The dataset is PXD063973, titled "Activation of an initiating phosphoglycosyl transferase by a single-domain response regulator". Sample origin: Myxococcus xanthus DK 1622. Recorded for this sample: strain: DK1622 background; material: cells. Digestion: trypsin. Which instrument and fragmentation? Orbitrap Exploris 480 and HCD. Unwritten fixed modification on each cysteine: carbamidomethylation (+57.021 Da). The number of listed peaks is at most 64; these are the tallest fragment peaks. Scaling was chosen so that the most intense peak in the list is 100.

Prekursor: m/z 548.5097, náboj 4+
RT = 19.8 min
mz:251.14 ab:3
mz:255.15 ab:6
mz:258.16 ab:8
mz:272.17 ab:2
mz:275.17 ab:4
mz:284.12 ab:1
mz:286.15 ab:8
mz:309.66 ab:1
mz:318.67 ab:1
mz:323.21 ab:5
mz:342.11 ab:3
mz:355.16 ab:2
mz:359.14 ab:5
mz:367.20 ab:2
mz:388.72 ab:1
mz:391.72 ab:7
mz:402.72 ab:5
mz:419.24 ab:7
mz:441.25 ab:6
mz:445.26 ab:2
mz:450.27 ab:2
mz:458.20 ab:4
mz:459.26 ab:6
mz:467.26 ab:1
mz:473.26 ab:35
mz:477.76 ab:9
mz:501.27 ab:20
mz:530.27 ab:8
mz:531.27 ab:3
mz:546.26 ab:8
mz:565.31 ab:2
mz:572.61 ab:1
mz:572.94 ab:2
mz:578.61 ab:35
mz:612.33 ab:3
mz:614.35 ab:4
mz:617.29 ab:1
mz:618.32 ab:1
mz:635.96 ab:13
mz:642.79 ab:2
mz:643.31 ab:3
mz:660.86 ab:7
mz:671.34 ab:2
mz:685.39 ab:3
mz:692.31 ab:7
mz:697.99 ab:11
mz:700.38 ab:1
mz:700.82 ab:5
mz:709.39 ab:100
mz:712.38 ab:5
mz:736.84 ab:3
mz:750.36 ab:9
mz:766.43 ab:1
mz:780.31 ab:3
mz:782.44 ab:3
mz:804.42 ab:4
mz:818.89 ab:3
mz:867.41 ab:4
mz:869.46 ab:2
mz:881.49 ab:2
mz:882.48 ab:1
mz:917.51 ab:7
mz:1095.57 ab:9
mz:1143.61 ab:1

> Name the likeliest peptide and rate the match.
{"VWGDPHVDESDGGKFDFKR": "secure, 99%"}

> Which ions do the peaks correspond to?
258.16 = a(2)+; 286.15 = b(2)+; 359.14 = int WGD; 458.20 = b(4)+; 477.76 = y(8)++; 546.26 = y(14)+++; 565.31 = y(4)+; 578.61 = y(15)+++; 635.96 = y(17)+++; 643.31 = y(11)++; 692.31 = b(6)+; 697.99 = y(18)+++; 700.82 = y(12)++; 712.38 = y(5)+; 750.36 = y(13)++; 818.89 = y(14)++; 867.41 = y(15)++
Another precursor seems to contribute: ILPPKPESPALPEGAK, 3+, precursor 548.65. Ions: 275.17 = y(3)+; 501.27 = y(5)+; 614.35 = y(6)+; 685.39 = y(7)+; 782.44 = y(8)+; 1095.57 = y(11)+